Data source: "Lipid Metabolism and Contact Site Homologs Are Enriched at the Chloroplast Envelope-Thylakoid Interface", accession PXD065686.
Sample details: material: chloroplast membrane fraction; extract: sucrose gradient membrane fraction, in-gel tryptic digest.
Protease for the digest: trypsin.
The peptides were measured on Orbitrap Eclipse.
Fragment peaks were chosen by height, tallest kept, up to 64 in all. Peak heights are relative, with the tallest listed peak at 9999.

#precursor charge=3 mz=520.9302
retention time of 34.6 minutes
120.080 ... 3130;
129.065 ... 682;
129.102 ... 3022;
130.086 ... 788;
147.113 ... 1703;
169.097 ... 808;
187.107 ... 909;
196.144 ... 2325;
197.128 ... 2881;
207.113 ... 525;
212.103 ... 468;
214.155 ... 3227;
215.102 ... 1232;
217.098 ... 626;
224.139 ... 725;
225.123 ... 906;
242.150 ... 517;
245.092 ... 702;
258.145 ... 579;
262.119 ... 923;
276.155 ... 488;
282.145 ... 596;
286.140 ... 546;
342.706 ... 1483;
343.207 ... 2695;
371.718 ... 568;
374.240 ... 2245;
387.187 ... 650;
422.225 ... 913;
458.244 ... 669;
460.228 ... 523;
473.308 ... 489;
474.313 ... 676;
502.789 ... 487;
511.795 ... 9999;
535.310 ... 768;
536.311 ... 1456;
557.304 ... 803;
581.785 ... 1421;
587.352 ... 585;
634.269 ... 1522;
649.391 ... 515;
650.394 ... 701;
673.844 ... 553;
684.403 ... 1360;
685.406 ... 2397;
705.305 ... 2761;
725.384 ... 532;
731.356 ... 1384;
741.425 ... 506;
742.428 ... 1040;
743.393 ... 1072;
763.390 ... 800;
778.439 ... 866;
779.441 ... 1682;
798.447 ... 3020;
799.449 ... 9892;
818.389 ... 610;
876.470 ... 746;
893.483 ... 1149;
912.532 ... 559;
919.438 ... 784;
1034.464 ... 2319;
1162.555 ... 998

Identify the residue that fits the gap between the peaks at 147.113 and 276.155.
A difference of 129.042 is observed; it matches glutamate (E), residue mass 129.043.

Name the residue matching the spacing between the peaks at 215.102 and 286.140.
gap=71.038; residue=alanine (A); residue mass=71.037

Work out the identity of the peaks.
147.113 y1; 276.155 y2; 634.269 y5; 705.305 y6; 818.389 y7; 919.438 y8; 1034.464 y9; 1162.555 y10; 581.785 y10++; 673.844 y12++; 731.356 y13++; 215.102 b2; 286.140 b3; 743.393 b7; 129.102 y1-H2O; 130.086 y1-NH3; 387.187 y3-H2O; 725.384 b7-H2O; 187.107 a2; 258.145 a3

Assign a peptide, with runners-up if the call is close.
* VDAIKDTLANDEEK	confident
Likely interfering peptide: QIGGPNVGGLK, 2+, precursor 520.30. Ions: 242.150 b2; 374.240 y4; 473.308 y5; 587.352 y6; 684.403 y7; 741.425 y8; 798.447 y9; 893.483 b10